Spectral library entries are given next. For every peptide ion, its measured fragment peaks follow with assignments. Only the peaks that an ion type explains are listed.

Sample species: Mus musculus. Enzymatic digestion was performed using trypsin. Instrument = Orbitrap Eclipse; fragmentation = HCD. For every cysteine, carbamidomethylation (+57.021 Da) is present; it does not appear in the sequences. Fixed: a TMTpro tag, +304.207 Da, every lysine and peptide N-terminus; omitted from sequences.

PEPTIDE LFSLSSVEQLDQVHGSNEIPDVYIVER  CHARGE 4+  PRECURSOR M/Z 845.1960
110.071 18 imm. H
120.081 8 imm. F
136.076 7 imm. Y
175.119 15 y(1)
185.092 5 internal PD-CO
213.087 23 internal PD
229.119 6 internal VE
244.093 6 internal DQ
305.214 9 tag ion
312.156 17 internal PDV
357.177 12 internal VEQ
390.304 7 a(1)
403.230 5 y(3)
418.299 30 b(1)
475.219 10 internal PDVY
495.767 6 y(8)²⁺
516.315 12 y(4)
565.367 28 b(2)
588.302 6 internal PDVYI
634.389 30 b(3)-H2O
652.400 48 b(3)
679.378 19 y(5)
737.489 5 a(4)
747.474 6 b(4)-H2O
765.484 22 b(4)
778.447 47 y(6)
834.504 10 b(5)-H2O
852.516 11 b(5)
893.473 17 y(7)
921.537 32 b(6)-H2O
939.547 15 b(6)
990.526 100 y(8)
1103.609 8 y(9)
1138.080 6 b(18)²⁺
1167.658 11 b(8)
1490.749 21 y(13)
1627.810 14 y(14)
How sure: 0.99

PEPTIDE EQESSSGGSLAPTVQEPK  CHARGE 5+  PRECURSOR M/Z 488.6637
145.061 3 internal SG
171.113 6 internal PT-CO
173.129 4 internal SL-CO
181.097 18 internal PT-H2O
199.108 11 internal PT
201.123 3 internal SL
202.082 3 internal SGG
228.135 5 internal VQ
240.098 3 internal QE-H2O
258.109 8 internal QE
274.690 35 y(2)²⁺
280.166 8 internal PTV-H2O
298.176 5 internal PTV
305.215 18 tag ion
357.177 3 internal VQE
406.263 6 a(1)
426.235 11 internal PTVQ
434.257 41 b(1)
451.320 54 y(1)
534.321 4 a(2)
548.373 100 y(2)
551.825 7 y(7)²⁺
555.278 8 internal PTVQE
562.316 38 b(2)
659.405 11 y(3)-H2O
663.364 5 a(3)
674.333 3 b(3)-NH3
677.416 7 y(3)
691.359 30 b(3)
760.380 7 b(4)-H2O
778.391 14 b(4)
788.449 6 y(4)-NH3
805.475 6 y(4)
847.412 6 b(5)-H2O
865.422 8 b(5)
1135.518 11 b(9)-H2O
1153.528 3 b(9)
How sure: 0.99

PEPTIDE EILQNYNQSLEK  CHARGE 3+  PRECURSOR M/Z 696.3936
136.076 41 imm. Y
242.150 6 internal LQ
243.109 11 internal QN
250.119 8 internal NY-CO
278.114 8 internal NY
305.215 11 tag ion
406.263 5 a(1)
434.257 47 b(1)
445.767 6 y(5)-H2O²⁺
451.320 67 y(1)
519.347 6 a(2)
547.341 100 b(2)
562.352 17 y(2)-H2O
580.363 78 y(2)
632.430 7 a(3)
660.426 90 b(3)
693.447 40 y(3)
760.490 6 a(4)
762.468 6 y(4)-H2O
780.479 53 y(4)
788.484 65 b(4)
874.533 9 a(5)
885.500 8 b(5)-NH3
891.513 9 y(5)-NH3
902.527 66 b(5)
908.538 8 y(5)
1022.580 10 y(6)
1037.594 5 a(6)
1065.592 17 b(6)
1179.633 12 b(7)
How sure: 0.99